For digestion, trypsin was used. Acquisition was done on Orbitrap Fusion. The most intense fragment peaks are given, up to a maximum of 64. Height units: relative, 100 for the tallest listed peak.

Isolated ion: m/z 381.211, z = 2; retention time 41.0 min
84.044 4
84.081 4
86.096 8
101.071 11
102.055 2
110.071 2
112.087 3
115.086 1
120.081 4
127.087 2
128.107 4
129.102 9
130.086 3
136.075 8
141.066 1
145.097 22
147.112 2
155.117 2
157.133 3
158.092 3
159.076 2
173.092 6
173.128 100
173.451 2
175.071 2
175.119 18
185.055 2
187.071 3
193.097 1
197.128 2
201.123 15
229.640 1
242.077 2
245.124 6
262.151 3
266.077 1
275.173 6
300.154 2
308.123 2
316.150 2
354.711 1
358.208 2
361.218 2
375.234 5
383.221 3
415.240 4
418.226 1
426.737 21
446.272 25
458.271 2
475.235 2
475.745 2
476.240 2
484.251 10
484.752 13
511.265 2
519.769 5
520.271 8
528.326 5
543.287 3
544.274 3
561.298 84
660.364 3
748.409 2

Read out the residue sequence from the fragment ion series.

In neutral form, the 2+ precursor at m/z 381.211 has a mass of 760.407 Da.

y ions: C-terminus first, starting mass water plus a proton (19.018):
y1 175.119: +156.101 = R
y2 262.151: +87.032 = S
y3 375.234: +113.083 = L/I
y4 446.272: +71.038 = A
y5 561.298: +115.026 = D
y6 660.364: +99.066 = V
Gap between the last y ion and the whole peptide (MH+): 101.05 = T

Reading from the N-terminal end, the b series starts at a proton (1.007):
b2 201.123: +200.116 = a gap (could be L/I + S, or T + V, in either order)
b3 316.150: +115.027 = D

The peptide assignment is TVDALSR, for which the calculated mass is 760.408 Da. The steps do not tell L from I, so the letters chosen there are not shown by the ladders.

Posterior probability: 99%
Marked peaks:
86.096,Imm-L/I
112.087,Imm-R-NH3
158.092,y1-NH3
159.076,internal DA-CO
173.128,a2
175.119,y1
187.071,internal DA
201.123,b2
245.124,y2-NH3
262.151,y2
300.154,internal DAL
316.150,b3
358.208,y3-NH3
375.234,y3
446.272,y4
543.287,y5-H2O
544.274,y5-NH3
561.298,y5
660.364,y6